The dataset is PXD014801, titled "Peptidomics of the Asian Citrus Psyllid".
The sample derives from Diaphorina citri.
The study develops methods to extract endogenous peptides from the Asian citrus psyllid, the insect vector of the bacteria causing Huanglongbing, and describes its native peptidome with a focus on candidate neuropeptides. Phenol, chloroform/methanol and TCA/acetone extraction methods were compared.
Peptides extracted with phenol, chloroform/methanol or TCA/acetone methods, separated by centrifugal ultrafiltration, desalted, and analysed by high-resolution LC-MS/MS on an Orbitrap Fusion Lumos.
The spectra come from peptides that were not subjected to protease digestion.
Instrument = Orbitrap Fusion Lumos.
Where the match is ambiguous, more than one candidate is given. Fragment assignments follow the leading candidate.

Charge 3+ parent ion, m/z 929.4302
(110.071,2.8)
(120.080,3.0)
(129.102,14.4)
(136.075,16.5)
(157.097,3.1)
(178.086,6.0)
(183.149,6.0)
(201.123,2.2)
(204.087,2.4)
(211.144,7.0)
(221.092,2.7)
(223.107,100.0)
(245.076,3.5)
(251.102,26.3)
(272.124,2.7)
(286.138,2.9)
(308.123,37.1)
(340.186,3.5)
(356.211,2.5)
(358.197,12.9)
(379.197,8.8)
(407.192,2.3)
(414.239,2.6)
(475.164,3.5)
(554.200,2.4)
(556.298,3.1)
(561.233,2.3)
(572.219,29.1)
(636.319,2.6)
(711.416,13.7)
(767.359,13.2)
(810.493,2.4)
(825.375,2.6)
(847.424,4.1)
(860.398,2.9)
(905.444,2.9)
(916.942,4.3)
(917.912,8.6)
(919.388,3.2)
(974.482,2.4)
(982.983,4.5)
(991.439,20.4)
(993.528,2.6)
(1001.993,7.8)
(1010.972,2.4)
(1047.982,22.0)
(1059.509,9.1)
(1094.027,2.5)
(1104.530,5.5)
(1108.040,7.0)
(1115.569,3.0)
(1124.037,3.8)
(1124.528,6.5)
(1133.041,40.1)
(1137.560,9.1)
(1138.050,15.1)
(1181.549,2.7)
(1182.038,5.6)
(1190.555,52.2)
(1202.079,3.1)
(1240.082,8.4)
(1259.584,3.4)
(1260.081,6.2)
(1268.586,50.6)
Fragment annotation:
475.164 y4
572.219 y5 +P
767.359 y12++
917.912 y15++ +GED
991.439 y16++ +F
1047.982 y17++ +I
1104.530 y18++ +L
1133.041 y19++ +G
1190.555 y20++ +D
1240.082 y21++ +V
1268.586 y22++ +G
251.102 b2 +SY
308.123 b3 +G
407.192 b4 +V
1108.040 b19++
245.076 y2-H2O
1124.037 y19-H2O++
1124.528 y19-NH3++
1181.549 y20-H2O++
1182.038 y20-NH3++
1259.584 y22-H2O++
1260.081 y22-NH3++
561.233 b6-H2O
223.107 a2
379.197 a4
129.102 internal-GV-CO
157.097 internal-GV
221.092 internal-YG
272.124 internal-GVD
286.138 internal-DGL
120.080 imm(F)
136.075 imm(Y)
Top hit: SYGVDGLIFGEDMRRYLQNPPDED
Match probability: 0.90
Mods: none | Bond coverage: 11 of 23 | Order not fixed by the main ion series: S1-Y2, G10-D12, M13-N19, P21-D24